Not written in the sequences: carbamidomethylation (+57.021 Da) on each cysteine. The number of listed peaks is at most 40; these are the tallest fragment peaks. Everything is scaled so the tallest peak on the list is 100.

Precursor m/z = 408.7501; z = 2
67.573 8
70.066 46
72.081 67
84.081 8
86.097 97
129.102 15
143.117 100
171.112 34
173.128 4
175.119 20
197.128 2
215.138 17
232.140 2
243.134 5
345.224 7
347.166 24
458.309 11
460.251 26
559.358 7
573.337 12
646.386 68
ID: AVSTLLGR (confidence 0.99)
Modifications: none | Bond coverage: 6 of 7 | Protein: Acyl-CoA thioesterase II (PP_2308, Q88KI2) | Residues whose order the peaks leave open: A1-V2
Peak annotations: y1 175.119, y2 232.140, y3 345.224, y4 458.309, y5 559.358, y6 646.386, b2 171.112, a2 143.117, int. TL-H2O 197.128, int. TL 215.138, V immonium 72.081, L/I immonium 86.097

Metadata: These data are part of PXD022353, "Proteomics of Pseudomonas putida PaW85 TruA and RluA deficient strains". The sample comes from Pseudomonas putida KT2440. Conditions of this sample: strain: PaW85 (KT2440 isogenic); material: whole cells; genotype: truA deletion; medium: M9 glucose + casamino acids; time: mid-log phase. The peptides result from digestion with trypsin. Instrument: LTQ Orbitrap XL.